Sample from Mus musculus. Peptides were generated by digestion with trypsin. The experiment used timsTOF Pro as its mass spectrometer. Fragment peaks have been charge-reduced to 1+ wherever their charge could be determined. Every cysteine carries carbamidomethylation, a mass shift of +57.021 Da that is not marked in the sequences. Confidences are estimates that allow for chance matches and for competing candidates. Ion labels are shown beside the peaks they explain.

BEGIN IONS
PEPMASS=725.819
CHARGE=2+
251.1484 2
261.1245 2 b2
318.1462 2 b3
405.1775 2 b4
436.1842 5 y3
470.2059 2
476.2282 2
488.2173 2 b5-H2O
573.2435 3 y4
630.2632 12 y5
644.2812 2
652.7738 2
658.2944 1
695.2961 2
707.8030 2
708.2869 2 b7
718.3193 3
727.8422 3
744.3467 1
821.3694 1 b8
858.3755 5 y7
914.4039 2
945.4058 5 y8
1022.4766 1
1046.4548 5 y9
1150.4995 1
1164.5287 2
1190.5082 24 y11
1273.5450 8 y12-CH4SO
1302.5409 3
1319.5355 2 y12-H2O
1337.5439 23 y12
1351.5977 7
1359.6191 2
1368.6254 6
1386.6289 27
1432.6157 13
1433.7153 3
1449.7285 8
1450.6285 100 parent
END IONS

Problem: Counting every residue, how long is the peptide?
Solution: 13 residues long.

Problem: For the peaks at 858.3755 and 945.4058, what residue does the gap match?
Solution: Here the gap is 87.0303, a match for serine (S) with its residue mass of 87.0320.

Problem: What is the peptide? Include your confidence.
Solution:
1. LM(ox)GSTSDLGHCEK 99%

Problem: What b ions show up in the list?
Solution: b2, b3, b4, b7 and b8.